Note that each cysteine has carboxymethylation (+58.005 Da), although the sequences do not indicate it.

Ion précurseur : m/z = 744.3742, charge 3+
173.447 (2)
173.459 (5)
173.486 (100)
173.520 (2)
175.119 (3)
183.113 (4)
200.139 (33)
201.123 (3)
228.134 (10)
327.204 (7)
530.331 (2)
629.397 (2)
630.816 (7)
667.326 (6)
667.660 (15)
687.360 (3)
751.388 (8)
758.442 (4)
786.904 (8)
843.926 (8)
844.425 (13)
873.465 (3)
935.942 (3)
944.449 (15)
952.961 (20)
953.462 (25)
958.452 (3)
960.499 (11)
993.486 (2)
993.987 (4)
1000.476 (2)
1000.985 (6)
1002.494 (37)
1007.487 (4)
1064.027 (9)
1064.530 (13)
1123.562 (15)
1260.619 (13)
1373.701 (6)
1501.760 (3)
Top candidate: NLVW[Dioxidation]NAGALHYSDEVEIIR (good)
Calculated monoisotopic mass: 2230.1018 Da
Matched intensity: 60%
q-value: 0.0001
Fragment annotation: 175.119 -> y1 | 200.139 -> a2 | 228.134 -> b2 | 327.204 -> b3 | 530.331 -> y4 | 629.397 -> y5 | 630.816 -> y10^2 | 687.360 -> y11^2 | 751.388 -> y13^2 | 758.442 -> y6 | 786.904 -> y14^2 | 843.926 -> y15^2 | 844.425 -> y15^2 M+1 | 873.465 -> y7 | 944.449 -> y16-NH3^2 | 952.961 -> y16^2 | 953.462 -> y16^2 M+1 | 960.499 -> y8 | 993.486 -> y17-H2O^2 | 993.987 -> y17-NH3^2 | 1002.494 -> y17^2 | 1123.562 -> y9 | 1260.619 -> y10 | 1373.701 -> y11 | 1501.760 -> y13

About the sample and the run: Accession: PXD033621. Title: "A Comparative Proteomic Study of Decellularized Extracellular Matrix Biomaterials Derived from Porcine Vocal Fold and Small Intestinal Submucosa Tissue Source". The sample derives from Sus scrofa. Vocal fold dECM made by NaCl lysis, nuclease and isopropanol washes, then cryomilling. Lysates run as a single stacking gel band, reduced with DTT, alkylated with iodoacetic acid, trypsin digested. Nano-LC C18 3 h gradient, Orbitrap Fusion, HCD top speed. The sample: material: small intestinal submucosa; treatment: decellularized (commercial). Enzymatic digestion was performed using trypsin. The instrument used was Orbitrap Fusion.